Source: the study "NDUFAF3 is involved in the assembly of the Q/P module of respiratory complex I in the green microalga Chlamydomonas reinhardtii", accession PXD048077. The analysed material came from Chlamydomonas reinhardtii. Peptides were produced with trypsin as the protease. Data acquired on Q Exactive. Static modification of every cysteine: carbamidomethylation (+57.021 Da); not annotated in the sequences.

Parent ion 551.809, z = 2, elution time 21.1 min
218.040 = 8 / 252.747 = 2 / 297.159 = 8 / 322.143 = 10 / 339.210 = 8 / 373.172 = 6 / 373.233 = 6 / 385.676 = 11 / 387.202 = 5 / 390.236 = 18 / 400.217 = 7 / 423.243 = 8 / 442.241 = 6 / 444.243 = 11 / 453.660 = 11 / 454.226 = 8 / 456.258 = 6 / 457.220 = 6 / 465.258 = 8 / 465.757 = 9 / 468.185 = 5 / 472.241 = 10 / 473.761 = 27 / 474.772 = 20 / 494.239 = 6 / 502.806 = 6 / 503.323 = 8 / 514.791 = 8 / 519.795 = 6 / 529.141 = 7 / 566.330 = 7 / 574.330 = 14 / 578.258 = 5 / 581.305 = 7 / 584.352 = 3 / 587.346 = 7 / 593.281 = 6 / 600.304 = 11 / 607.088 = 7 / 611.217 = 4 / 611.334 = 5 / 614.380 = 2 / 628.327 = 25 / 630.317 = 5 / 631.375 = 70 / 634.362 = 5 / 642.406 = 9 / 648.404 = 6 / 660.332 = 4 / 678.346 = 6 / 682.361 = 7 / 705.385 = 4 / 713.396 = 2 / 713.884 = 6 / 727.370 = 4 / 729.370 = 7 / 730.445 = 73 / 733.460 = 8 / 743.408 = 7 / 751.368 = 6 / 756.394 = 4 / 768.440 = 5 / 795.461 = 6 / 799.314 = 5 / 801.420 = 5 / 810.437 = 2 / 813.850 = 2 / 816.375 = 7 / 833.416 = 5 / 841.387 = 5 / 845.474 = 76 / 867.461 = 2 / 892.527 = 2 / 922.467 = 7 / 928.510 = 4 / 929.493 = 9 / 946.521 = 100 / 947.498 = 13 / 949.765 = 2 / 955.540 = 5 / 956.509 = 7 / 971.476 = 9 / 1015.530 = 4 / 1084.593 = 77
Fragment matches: y4 at 390.236, y5 at 503.323, y6 at 631.375, y7 at 730.445, y8 at 845.474, y8++ at 423.243, y9 at 946.521, y9++ at 473.761, b4 at 373.172, b5 at 472.241, b6 at 600.304, b7 at 713.396, b10 at 956.509, y9-H2O at 928.510, y9-NH3 at 929.493, y9-NH3++ at 465.258, y10-NH3++ at 514.791, b5-H2O at 454.226, b9-H2O at 867.461, a5 at 444.243, y9-NH3++ 13C at 465.757
Best candidate: GVTDVQLATAK
Probability: 0.99
Mods: none; Molecular formula: C47H83N13O17; Backbone bonds with an ion: 7 of 10; Measured neutral mass: 1101.603 Da